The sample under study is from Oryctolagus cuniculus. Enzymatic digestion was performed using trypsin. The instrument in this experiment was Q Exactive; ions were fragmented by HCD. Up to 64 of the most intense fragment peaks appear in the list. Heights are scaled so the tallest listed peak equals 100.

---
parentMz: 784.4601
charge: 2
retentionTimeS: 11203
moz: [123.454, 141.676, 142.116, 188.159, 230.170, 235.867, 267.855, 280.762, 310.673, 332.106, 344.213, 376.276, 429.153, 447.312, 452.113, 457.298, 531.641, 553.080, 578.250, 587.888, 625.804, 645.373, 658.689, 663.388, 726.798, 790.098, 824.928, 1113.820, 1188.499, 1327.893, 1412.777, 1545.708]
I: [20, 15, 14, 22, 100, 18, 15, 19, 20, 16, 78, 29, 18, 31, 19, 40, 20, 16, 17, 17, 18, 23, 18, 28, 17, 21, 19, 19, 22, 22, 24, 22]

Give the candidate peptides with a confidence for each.
(+229.16)-NISTFISEAK(+229.16)
Confidence in the match: 99%

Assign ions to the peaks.
230.170 -> intact tag; 344.213 -> b1; 457.298 -> b2; 447.312 -> y2; 376.276 -> y1; 663.388 -> y4; 645.373 -> b4

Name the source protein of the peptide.
Nebulette (NEBL, A0A5F9D632), residues 80 to 89.

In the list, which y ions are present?
y1, y2 and y4.

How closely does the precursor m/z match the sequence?
Error +2.1 ppm vs. calculated m/z 784.4584.